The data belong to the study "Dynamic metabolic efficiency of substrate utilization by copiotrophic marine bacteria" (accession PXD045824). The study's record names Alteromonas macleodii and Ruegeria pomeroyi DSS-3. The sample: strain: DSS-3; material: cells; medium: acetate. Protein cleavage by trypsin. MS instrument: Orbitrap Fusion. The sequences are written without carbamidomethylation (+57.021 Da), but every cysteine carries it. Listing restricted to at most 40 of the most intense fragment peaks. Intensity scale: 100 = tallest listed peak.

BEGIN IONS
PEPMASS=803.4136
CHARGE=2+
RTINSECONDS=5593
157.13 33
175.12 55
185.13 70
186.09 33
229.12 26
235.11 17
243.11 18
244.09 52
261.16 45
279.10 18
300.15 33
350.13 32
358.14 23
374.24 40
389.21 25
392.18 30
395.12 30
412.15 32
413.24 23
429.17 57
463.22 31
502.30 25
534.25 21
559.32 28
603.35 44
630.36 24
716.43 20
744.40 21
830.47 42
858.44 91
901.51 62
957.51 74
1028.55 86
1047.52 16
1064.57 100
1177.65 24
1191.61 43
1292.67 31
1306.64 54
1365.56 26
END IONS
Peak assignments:
ion	m/z
y3 +GGK	261.16
y4 +L	374.24
y5 +Q	502.30
y6 +T	603.35
y7 +L	716.43
y8 +N	830.47
y9 +A	901.51
y10 +Y	1064.57
y11 +I	1177.65
y12 +D	1292.67
b2 +AN	186.09
b4 +QD	429.17
b4-NH3	412.15
int(NQD)	358.14
int(DIY)	392.18
int(DIYA)	463.22
Peptide: ANQDIYANLTQLGGK (prob. 0.99)
Chemical formula: C69H112N20O24
Theoretical neutral mass: 1604.8158 Da
Error: -2.0 ppm
Cleavages seen: 11 of 14
Source protein: NADPH-dependent 7-cyano-7-deazaguanine reductase (queF, Q5LM10)
Organism: Ruegeria pomeroyi
Residues the ladder does not order: A1-N2, G13-K15
Further peaks fit a co-eluting peptide: LAIDYAVNNAGIVDR/2 at m/z 802.42, with y1 175.12, b2 185.13, y3 389.21, b4 413.24, y5 559.32, y6 630.36, y7 744.40, y8 858.44, y9 957.51, y10 1028.55, y11 1191.61, y12 1306.64